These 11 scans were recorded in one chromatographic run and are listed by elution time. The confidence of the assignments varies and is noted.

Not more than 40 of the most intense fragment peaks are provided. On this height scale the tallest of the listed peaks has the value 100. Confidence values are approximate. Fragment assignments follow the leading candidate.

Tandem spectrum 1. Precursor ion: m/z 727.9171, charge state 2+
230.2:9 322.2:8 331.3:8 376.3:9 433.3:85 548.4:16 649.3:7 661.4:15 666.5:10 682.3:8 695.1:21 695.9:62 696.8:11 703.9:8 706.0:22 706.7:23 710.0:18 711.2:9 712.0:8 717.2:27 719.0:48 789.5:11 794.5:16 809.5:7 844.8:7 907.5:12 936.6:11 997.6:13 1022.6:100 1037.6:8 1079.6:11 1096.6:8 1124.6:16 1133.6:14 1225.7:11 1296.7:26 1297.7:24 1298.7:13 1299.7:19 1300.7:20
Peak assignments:
331.3	b1
376.3	y1
433.3	y2
548.4	y3
649.3	b4-NH3
661.4	y4
666.5	b4
719.0	prec-H2O++
789.5	y5
794.5	b5
907.5	b6
936.6	y6
1022.6	b7
1037.6	y7
1079.6	b8
1124.6	y8
Assignment: (+229.16)-TSTFQIN(+0.98)GK(+229.16), confident, 99%
Chemical formula: C59[13C]8H109N13[15N]2O20 | Mass error: +1.0 ppm | Share of listed intensity explained: 49%

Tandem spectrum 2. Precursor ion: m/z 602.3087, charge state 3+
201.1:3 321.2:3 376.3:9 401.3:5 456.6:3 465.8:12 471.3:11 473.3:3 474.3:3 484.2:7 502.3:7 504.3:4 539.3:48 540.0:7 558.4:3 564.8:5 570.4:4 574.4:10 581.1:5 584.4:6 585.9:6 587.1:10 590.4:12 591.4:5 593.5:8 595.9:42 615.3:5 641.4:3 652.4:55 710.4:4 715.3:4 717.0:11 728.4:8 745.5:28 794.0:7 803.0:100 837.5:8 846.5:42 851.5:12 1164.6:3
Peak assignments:
201.1	b2
321.2	y4++
376.3	y1
401.3	y5++
465.8	y6++
484.2	b5-H2O
502.3	b5
539.3	y7++
564.8	y13+++
570.4	y3
587.1	y8-H2O++
595.9	y8++
615.3	b6
641.4	y4
652.4	y9++
710.4	b7-H2O
715.3	b13++
717.0	y10++
728.4	b7
745.5	y11++
794.0	y12-H2O++
803.0	y12++
837.5	y13-H2O++
846.5	y13++
1164.6	b10
Assignment: LSDGELLFEC(+57.02)AGHK(+229.16), confident, 99%
Chemical formula: C76[13C]4H126N19[15N]O25S | Mass error: +0.8 ppm | Share of listed intensity explained: 81%

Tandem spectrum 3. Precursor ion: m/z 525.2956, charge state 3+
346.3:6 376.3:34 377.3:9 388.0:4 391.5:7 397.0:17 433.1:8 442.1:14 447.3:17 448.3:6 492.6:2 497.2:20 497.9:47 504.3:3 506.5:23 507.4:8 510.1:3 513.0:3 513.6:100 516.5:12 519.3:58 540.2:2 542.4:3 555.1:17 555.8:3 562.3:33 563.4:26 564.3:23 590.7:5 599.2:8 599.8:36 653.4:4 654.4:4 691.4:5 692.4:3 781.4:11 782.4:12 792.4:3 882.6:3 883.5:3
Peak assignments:
346.3	y4++
376.3	y1
377.3	y1 isotope
397.0	y5++
442.1	b5++
447.3	y2
448.3	y2 isotope
497.2	b6-H2O++
506.5	b6++
519.3	prec-H2O+++
540.2	b2
562.3	y3
599.2	b8++
653.4	b3
691.4	y4
692.4	y4 isotope
781.4	b4
792.4	y5
882.6	b5
Assignment: (+229.16)-YFLQTEDAK(+229.16) picked at isotope +1, confident, 99%
Chemical formula: C67[13C]8H115N13[15N]2O21 | Share of listed intensity explained: 46%

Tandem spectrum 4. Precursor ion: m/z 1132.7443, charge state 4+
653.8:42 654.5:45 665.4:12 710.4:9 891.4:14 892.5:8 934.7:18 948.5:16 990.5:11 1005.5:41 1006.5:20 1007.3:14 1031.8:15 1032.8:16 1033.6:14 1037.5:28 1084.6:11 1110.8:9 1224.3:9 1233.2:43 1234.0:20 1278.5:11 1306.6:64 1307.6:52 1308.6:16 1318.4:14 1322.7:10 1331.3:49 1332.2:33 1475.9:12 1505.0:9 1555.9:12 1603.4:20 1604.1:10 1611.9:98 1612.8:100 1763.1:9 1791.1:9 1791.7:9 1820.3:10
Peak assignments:
653.8	y10++
665.4	y3
710.4	y11++
891.4	y5
892.5	y5 isotope
934.7	y14++
948.5	y6
990.5	b7
1005.5	y7
1006.5	y7 isotope
1084.6	y27+++
1110.8	y17++
1233.2	b20++
1278.5	b9
1306.6	y10
1307.6	y10 isotope
1331.3	b22++
1611.9	b26++
1791.1	b30++
Assignment: (+229.16)-SPC(+57.02)EGTEC(+57.02)QN(+0.98)GANC(+57.02)VDQGNRPVC(+57.02)QC(+57.02)LPGFGGPEC(+57.02)EK(+229.16), possible, 40% / (+229.16)-SPC(+57.02)EGTEC(+57.02)QNGANC(+57.02)VDQGN(+0.98)RPVC(+57.02)QC(+57.02)LPGFGGPEC(+57.02)EK(+229.16), unlikely, 15% / (+229.16)-SPC(+57.02)EGTEC(+57.02)QNGAN(+0.98)C(+57.02)VDQGNRPVC(+57.02)QC(+57.02)LPGFGGPEC(+57.02)EK(+229.16), unlikely, 10% / (+229.16)-SPC(+57.02)EGTEC(+57.02)QNGANC(+57.02)VDQ(+0.98)GNRPVC(+57.02)QC(+57.02)LPGFGGPEC(+57.02)EK(+229.16), unlikely, 5%
Same sequence; the site is what is uncertain.

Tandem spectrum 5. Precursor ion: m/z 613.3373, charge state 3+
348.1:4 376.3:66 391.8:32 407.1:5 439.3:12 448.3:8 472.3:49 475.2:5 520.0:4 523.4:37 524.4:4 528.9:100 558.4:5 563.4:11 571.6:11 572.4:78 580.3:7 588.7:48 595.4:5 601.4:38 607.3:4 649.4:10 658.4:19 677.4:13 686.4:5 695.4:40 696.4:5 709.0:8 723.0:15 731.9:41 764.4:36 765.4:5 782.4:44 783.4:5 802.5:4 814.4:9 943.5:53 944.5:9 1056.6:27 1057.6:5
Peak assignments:
348.1	y4++
376.3	y1
391.8	y5++
439.3	y6-H2O++
448.3	y6++
472.3	b2 or b6++
520.0	b7-H2O++
523.4	y2
524.4	y2 isotope
528.9	b7++
563.4	b8-H2O++ or y3-NH3
572.4	b8++
580.3	y3
607.3	prec-H2O+++
649.4	b10-H2O++
658.4	b10++ or a4
677.4	y4-H2O
686.4	b4
695.4	y4
696.4	y4 isotope
723.0	b11-H2O++
731.9	b11++
764.4	y5-H2O
782.4	y5
783.4	y5 isotope
814.4	b5
943.5	b6
944.5	b6 isotope
1056.6	b7
1057.6	b7 isotope
Assignment: (+229.16)-LEVDQELSN(+0.98)GFK(+229.16), confident, 98%
Chemical formula: C76[13C]8H134N16[15N]2O27 | Mass error: +1.4 ppm | Share of listed intensity explained: 85%

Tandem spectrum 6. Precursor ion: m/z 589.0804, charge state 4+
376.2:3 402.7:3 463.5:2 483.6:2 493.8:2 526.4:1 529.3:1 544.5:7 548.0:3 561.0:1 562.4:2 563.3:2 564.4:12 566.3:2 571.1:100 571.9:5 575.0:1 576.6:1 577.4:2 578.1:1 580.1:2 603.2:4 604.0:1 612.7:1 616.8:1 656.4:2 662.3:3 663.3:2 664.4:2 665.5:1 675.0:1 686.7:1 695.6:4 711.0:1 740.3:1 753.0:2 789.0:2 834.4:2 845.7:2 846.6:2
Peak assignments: no assignments
Assignment: no peptide assigned

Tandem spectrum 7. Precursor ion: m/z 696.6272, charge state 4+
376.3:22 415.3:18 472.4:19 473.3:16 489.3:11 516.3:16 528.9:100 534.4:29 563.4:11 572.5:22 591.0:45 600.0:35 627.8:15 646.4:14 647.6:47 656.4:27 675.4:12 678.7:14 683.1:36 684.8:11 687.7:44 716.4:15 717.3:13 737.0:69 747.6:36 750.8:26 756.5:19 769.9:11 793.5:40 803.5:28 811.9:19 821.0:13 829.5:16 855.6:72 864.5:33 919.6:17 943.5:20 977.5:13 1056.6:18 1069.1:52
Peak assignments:
376.3	y1
472.4	b7++
516.3	y3-H2O
528.9	b8++
534.4	y3
572.5	b9++
600.0	y9++
647.6	y4
656.4	y10++
716.4	b5
737.0	b12++
756.5	y12++
793.5	b13++
811.9	y13-H2O++
821.0	y13++
829.5	b6
864.5	y14++
919.6	b15++
943.5	b7
1056.6	b8
1069.1	b18++
Assignment: (+229.16)-AQTEGINISEEALN(+0.98)HLGEIGTK(+229.16), probable, 95%
Chemical formula: C114[13C]8H201N29[15N]2O42 | Mass error: +1.5 ppm | Share of listed intensity explained: 59%

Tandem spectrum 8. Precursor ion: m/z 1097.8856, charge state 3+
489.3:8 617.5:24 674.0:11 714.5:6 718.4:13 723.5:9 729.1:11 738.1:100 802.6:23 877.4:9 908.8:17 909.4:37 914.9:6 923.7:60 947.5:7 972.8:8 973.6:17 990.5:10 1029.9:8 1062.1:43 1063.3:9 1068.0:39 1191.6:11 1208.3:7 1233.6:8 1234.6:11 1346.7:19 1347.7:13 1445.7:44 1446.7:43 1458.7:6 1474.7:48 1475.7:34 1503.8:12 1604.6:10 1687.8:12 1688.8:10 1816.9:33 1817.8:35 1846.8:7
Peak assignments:
489.3	y2
617.5	b8++
674.0	b9++
714.5	b4
718.4	y4
723.5	b10++
738.1	y11++
802.6	y12++
877.4	b5
909.4	b14++
914.9	y15-H2O++
923.7	y15++
947.5	y6
973.6	y16++
990.5	b6
1029.9	y17++
1191.6	y8
1208.3	y20++
1233.6	b8
1346.7	b9
1347.7	b9 isotope
1445.7	b10
1446.7	b10 isotope
1458.7	b24++
1474.7	y11
1475.7	y11 isotope
1846.8	y15
Assignment: (+229.16)-IDQQYLNEIVGGQ(+0.98)EPGEEDTQNDLK(+229.16), unlikely, 35% / (+229.16)-IDQQYLNEIVGGQEPGEEDTQNDLK(+229.16) picked at isotope +1, unlikely, 35% / (+229.16)-IDQQYLN(+0.98)EIVGGQEPGEEDTQNDLK(+229.16), unlikely, 10%

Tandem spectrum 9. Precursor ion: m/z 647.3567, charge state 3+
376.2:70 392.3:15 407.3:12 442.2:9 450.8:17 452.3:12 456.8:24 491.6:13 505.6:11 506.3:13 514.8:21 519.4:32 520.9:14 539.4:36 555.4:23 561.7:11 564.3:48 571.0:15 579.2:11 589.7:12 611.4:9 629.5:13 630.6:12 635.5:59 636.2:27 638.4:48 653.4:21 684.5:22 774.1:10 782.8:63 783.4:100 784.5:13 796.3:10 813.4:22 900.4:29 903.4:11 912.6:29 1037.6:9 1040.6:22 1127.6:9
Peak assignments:
376.2	y1
407.3	y4++
450.8	y5++
456.8	b6++
514.8	y6++
520.9	b7++
539.4	y2
555.4	b8-H2O++
564.3	b8++
579.2	y7++
635.5	b9-H2O++
653.4	y3
684.5	b4
774.1	b11-H2O++
782.8	b11++
813.4	y4
900.4	y5
912.6	b6
1040.6	b7
1127.6	b8
Assignment: (+229.16)-LLDLVQ(+0.98)QSC(+57.02)NYK(+229.16), probable, 95%
Chemical formula: C80[13C]8H144N18[15N]2O26S | Mass error: -0.4 ppm | Share of listed intensity explained: 59%

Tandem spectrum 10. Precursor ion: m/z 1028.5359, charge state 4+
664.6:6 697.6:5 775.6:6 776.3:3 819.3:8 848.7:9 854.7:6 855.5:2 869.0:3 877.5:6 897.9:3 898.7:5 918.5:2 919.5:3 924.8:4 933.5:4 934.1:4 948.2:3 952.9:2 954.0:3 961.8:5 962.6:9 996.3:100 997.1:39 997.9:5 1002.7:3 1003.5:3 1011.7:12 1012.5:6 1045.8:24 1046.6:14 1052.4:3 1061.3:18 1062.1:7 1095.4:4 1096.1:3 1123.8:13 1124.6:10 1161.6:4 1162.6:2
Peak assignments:
918.5	b7
996.3	y17++
1011.7	b19++
1045.8	y18++
1061.3	b20++
1123.8	y20++
1161.6	b10
1162.6	b10 isotope
Assignment: (+229.16)-GAGFNQNN(+0.98)GAGSENFGLGVVPVSASPSSVEVHPVLEK(+229.16), possible, 55% / (+229.16)-GAGFNQN(+0.98)NGAGSENFGLGVVPVSASPSSVEVHPVLEK(+229.16), unlikely, 10% / (+229.16)-GAGFN(+0.98)QNNGAGSENFGLGVVPVSASPSSVEVHPVLEK(+229.16), unlikely, 10% / (+229.16)-GAGFNQNNGAGSEN(+0.98)FGLGVVPVSASPSSVEVHPVLEK(+229.16), unlikely, 5%
Same sequence; the site is what is uncertain.

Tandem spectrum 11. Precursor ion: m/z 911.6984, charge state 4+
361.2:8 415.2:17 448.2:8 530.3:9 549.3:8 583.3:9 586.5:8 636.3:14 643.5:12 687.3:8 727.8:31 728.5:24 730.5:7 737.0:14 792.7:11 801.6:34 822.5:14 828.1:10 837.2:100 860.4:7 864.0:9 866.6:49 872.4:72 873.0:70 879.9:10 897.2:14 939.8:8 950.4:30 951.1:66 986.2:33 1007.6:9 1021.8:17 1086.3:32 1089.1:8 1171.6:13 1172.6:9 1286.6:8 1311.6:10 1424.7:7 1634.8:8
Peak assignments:
361.2	y3
415.2	b2
448.2	y4
549.3	y5
583.3	b4
586.5	b10++
636.3	y6
687.3	b12++
737.0	b13++
801.6	b14++
822.5	y7
866.6	y16++
872.4	b16++
950.4	y18++
986.2	y19++
1021.8	y20++
1086.3	y21++
1171.6	b10
1172.6	b10 isotope
1286.6	b11
1311.6	y12
1424.7	y13
1634.8	y15
Assignment: (+229.16)-GQPASDTDGLDSVEAAAPPPILSSSVEWSTSGER picked at isotope +1, confident, 99%
Chemical formula: C152[13C]4H245N40[15N]O59 | Share of listed intensity explained: 51%

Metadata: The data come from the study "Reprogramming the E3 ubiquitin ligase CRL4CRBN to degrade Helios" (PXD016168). The sample material stems from Homo sapiens. Sample conditions: run type: fraction series; strain: Jurkat; material: cells; health: T-cell acute lymphoblastic leukemia cell line; time: 4 hours; tmt channels: vehicle (DMSO) x3, ALV1 1 µM, ALV2 1 µM; fraction: 3. The proteins had been digested by trypsin. Acquired on Orbitrap Fusion Lumos with CID. Fragments were measured at unit resolution, so match them within 0.5 m/z.